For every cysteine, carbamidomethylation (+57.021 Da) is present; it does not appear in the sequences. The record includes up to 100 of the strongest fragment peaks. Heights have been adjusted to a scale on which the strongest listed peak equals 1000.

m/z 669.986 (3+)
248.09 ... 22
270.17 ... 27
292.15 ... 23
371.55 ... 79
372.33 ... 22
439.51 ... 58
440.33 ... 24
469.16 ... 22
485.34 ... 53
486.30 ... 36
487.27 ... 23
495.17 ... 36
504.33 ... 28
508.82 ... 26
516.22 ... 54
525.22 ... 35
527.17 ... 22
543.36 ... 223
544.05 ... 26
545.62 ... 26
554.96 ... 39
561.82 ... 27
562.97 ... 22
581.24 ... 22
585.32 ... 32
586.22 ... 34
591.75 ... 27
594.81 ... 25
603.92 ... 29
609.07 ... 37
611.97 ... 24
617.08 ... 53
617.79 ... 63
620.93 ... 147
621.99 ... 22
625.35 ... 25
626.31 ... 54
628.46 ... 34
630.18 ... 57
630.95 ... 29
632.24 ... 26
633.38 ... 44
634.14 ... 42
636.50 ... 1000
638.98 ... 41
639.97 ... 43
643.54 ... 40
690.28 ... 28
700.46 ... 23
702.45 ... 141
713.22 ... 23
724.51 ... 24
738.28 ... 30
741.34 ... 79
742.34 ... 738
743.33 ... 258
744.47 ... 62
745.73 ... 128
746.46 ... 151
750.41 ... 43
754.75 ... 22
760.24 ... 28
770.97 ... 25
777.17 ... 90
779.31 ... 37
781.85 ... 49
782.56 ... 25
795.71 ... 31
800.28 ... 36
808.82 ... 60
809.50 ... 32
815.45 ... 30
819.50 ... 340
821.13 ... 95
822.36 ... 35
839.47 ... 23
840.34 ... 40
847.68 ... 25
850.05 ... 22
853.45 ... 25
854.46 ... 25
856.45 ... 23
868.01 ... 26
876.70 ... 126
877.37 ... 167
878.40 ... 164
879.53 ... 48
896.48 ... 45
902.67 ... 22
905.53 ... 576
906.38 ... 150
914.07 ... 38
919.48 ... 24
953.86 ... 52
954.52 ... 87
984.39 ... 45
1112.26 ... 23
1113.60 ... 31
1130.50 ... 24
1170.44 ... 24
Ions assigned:
mz,ion
516.22,y4+
742.34,y6+ +PE
620.93,y10++
702.45,y11++ +Y
745.73,y12++ +S
819.50,y13++ +F
877.37,y14++ +D
905.53,y15++ +G
636.50,y16+++ +P
839.47,b8+
1130.50,b10+ +YQ
743.33,y6+ iso1
Peptide: TPGDFSYAYQK[+8.0142]PEETTR[+10.0083] - 99%
Formula: C76[13C]12H128N16[15N]6O31; Calculated monoisotopic mass: 2006.9341 Da; Share of listed intensity explained: 48%; Bonds covered: 11 of 16; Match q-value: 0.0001; Source protein: Microtubule-associated protein 1B (MAP1B, P46821); Protein's organism: Homo sapiens; Residues whose order the peaks leave open: Y9-Q10, P12-E13, E14-R17

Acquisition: Taxonomy: Homo sapiens. SILAC-labelled (light/medium/heavy) RPE-1 cells lysed in NP40 buffer; GFP nanotrap immunoisolation; pooled beads eluted in LDS buffer; SDS-PAGE separation; LC-MS/MS on LTQ Orbitrap Velos. Recorded for this sample: strain: RPE-1; material: cell lysate; extract: GFP nanotrap immunoprecipitation; silac channels: GFP (light), GFP-SNX3 (medium), GFP-SNX12 (heavy). The protein sample was treated with trypsin for digestion. Setup: LTQ Orbitrap Velos, CID. MS2 resolution: low (0.5 m/z tolerance).